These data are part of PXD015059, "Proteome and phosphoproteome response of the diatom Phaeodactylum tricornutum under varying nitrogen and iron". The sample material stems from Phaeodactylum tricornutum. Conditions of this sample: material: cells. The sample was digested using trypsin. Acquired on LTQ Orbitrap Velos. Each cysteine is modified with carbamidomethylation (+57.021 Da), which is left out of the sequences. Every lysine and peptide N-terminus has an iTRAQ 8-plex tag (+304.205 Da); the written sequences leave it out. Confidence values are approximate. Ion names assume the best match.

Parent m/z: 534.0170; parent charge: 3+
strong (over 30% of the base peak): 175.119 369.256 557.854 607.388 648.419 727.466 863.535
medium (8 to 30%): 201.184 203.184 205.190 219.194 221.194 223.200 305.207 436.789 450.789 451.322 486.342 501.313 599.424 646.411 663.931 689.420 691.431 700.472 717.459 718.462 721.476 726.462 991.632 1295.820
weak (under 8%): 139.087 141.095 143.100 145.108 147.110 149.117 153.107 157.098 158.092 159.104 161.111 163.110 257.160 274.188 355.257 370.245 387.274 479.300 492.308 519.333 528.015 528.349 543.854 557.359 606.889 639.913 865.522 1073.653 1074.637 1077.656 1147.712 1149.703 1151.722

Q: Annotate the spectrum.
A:
175.119: y1 +R
274.188: y2 +V
387.274: y3 +L
486.342: y4 +V
599.424: y5 +L
700.472: y6 +T
863.535: y7 +Y
369.256: b1^2+ +K
450.789: b2^2+ +Y
501.313: b3^2+ +T
557.854: b4^2+ +L
607.388: b5^2+ +V
663.931: b6^2+ +L
158.092: y1-NH3
257.160: y2-NH3
370.245: y3-NH3
492.308: b3-H2O^2+
528.015: prec-H2O^3+
528.349: prec-NH3^3+

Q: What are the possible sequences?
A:
#1 KYTLVLVR - 99%

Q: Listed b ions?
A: b1, b2, b3, b4, b5 and b6.

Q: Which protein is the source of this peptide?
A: Phosphoglycerate mutase (PGAM_4, B7GEI2), residues 52 to 59.

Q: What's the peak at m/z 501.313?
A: The peak at m/z 501.313 belongs to b3^2+, i.e. the first 3 residues (KYT), charge 2+.